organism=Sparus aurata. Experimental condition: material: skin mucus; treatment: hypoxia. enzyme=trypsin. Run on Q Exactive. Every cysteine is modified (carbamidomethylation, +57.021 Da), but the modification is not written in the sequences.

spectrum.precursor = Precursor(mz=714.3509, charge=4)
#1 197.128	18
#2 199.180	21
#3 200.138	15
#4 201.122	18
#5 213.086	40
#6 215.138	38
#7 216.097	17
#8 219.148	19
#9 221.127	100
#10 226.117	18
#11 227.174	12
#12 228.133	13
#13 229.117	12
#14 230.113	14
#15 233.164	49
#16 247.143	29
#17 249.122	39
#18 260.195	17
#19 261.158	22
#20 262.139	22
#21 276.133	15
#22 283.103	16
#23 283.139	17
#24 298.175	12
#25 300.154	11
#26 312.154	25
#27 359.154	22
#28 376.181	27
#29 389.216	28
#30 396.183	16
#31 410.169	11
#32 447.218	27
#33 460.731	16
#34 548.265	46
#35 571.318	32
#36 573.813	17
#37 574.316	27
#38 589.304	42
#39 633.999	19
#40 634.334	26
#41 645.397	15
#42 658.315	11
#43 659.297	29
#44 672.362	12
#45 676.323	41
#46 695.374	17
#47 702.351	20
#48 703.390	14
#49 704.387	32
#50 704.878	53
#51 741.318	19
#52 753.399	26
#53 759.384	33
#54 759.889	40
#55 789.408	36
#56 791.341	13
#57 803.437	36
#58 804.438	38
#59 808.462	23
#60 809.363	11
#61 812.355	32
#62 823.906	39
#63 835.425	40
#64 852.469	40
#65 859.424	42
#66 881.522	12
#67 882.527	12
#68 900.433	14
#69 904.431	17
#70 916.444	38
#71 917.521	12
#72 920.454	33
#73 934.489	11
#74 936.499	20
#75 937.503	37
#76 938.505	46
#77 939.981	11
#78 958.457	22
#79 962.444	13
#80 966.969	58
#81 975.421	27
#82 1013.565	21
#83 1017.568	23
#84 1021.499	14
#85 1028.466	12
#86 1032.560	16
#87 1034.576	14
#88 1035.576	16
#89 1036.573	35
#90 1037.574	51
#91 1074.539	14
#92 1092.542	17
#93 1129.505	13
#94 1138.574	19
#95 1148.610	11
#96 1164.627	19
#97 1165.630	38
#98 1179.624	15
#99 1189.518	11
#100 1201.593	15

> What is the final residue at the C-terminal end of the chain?
K, that is, lysine.

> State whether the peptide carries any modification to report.
Negative.

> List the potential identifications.
TFTTQETITNAESARDWLLQTANDK 99%

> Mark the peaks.
221.127: a2, 249.122: b2, 262.139: y2, 359.154: y3-17, 376.181: y3, 447.218: y4, 548.265: y5, 658.315: y6-18, 659.297: y6-17, 676.323: y6, 759.384: y13^2+, 759.889: y13^2+ 13C, 789.408: y7, 809.363: b7, 823.906: y14^2+, 859.424: y15^2+, 904.431: b8-18, 916.444: y16^2+, 958.457: y17-17^2+, 966.969: y17^2+